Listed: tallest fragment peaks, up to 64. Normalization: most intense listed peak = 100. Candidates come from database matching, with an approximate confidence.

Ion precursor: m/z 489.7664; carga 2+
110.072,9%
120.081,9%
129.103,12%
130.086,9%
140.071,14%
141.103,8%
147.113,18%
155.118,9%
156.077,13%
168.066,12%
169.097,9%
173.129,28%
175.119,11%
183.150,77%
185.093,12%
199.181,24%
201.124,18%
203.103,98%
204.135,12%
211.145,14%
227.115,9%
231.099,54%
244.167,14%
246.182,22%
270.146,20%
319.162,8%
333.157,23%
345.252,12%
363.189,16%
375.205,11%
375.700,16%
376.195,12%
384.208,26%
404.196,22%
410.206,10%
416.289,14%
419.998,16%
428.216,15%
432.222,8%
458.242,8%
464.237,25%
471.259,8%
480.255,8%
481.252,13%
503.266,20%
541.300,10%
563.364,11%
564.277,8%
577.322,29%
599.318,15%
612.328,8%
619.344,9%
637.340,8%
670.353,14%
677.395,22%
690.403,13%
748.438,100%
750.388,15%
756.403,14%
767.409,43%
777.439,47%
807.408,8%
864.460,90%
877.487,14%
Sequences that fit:
#1 TEANFAVVK 99%
Modified residues: none | Elemental formula: C44H71N11O14 | Precursor error: +0.1 ppm | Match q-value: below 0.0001 | From protein: Muscle M-line assembly protein unc-89 (unc-89, O01761) | Protein positions: 3371-3379
Fragment assignments:
748.44	y7
203.10	a2
231.10	b2
333.16	int ANF
677.40	y6
246.18	y2
404.20	int ANFA
147.11	y1
877.49	y8
416.29	y4
481.25	prec-NH3++
129.10	y1-H2O
345.25	y3
120.08	F immonium
130.09	y1-NH3

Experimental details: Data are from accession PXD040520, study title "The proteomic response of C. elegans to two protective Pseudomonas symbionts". Sample source (organism): Caenorhabditis elegans. The study asks how two protective Pseudomonas isolates from the natural C. elegans microbiota change the host proteome. Wild-type worms were raised on peptone-free medium plates with lawns of P. lurida MYb11, P. fluorescens MYb115 or the control E. coli OP50, and were harvested as young adults, with four biological replicates per diet. Recorded for this sample: material: whole body; genotype: wild type; treatment: Escherichia coli OP50 (control); time: 12 h post L4 (young adult); medium: peptone-free medium plates. Enzyme: trypsin. Mass spectrometer: Orbitrap Fusion Lumos. Fragmentation method: HCD.